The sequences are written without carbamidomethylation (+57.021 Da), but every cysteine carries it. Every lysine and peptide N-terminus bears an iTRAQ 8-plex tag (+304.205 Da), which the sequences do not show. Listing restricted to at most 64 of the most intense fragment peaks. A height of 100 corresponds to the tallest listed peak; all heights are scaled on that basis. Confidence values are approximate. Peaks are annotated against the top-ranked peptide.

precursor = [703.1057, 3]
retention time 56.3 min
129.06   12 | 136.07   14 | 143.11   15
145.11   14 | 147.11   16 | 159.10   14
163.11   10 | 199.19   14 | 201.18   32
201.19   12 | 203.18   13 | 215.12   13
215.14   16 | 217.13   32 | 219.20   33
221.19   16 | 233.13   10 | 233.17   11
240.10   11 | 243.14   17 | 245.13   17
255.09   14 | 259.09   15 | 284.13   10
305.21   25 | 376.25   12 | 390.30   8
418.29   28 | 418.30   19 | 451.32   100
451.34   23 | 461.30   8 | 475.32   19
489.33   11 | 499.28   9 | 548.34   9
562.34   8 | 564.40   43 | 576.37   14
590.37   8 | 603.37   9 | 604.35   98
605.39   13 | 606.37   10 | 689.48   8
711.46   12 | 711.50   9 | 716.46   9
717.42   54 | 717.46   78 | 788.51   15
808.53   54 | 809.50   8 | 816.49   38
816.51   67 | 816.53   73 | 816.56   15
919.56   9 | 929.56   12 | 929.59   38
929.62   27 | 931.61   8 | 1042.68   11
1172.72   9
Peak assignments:
451.32 → y1
564.40 → y2
711.46 → y3
808.53 → y4
418.30 → b1
475.32 → b2
604.35 → b3
717.46 → b4
816.51 → b5
929.59 → b6
1042.68 → b7
919.56 → y5-NH3
390.30 → a1
576.37 → a3
788.51 → a5
217.13 → int. PF-CO
245.13 → int. PF
305.21 → cleaved tag
Call: LGELVLLEQPFIK
How sure: confident, 99%
PTMs: only the fixed ones
Theoretical neutral mass: 2106.2914 Da
Error: +1.8 ppm
Matched intensity: 47%
Bond coverage: 11 of 12
Protein match: Elongation factor Ts, mitochondrial (EFTS, A0A444YZQ9)
Measured neutral mass: 2106.295 Da

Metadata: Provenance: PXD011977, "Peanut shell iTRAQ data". Sampled organism(s): Arachis hypogaea. Sample conditions: run type: fraction series; material: shell; extract: high-pH reversed-phase peptide fraction; itraq channels: mixed treatment conditions. Digestion: trypsin. The instrument used was TripleTOF 5600.